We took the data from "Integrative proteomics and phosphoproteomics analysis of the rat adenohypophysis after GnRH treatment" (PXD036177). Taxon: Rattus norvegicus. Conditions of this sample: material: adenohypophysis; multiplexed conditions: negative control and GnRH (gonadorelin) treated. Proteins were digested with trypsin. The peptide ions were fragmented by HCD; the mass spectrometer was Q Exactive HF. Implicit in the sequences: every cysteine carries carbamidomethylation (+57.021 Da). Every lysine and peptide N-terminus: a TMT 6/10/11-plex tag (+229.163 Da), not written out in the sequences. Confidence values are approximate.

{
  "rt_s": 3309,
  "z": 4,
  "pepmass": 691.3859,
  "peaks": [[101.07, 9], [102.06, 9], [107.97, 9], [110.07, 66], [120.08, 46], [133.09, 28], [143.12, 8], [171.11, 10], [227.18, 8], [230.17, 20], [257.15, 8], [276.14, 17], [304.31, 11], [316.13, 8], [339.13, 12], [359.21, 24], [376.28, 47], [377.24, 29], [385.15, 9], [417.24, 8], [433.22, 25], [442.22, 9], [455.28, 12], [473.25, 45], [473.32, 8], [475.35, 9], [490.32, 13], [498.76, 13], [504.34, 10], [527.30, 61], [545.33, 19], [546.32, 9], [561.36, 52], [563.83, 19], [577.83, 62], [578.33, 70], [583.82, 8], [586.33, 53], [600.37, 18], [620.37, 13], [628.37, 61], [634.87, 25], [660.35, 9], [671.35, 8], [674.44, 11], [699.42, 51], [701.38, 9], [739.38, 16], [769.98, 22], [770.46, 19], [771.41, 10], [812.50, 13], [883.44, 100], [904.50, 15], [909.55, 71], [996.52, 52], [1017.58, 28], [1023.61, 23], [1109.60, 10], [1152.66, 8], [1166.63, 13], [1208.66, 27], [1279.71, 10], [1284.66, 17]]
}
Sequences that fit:
1. EPAPDSGLLGLFQGQNPLLLNSRP, 99%
Calculated monoisotopic mass: 2761.4966 Da; Precursor error: +6.5 ppm; Explained intensity: 47%; Bonds covered: 15 of 23; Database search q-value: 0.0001; From protein: RCG22622 (Isoc2a, A6KNQ0); Residues: 186-209; Organism: Rattus norvegicus; Precursor neutral mass: 2761.514 Da; Residues the ladder does not order: P2-A3, P4-D5, S6-G7, F12-Q13, G14-Q15, N21-P24
Ions assigned: {"b7": 883.44, "y8": 909.55, "b3": 527.30, "y5": 586.33, "b8": 996.52, "y6": 699.42, "immonium F": 120.08, "y4": 473.25, "y11": 1208.66, "b1": 359.21, "y9": 1023.61, "whole tag": 230.17, "int. FQ": 276.14, "b5": 739.38, "y7": 812.50, "b10": 1166.63, "y8²⁺": 455.28, "b11": 1279.71, "b9": 1109.60, "int. GL": 171.11, "immonium Q": 101.07, "immonium E": 102.06, "y12-NH3²⁺": 660.35, "int. GL-CO": 143.12, "int. LL": 227.18}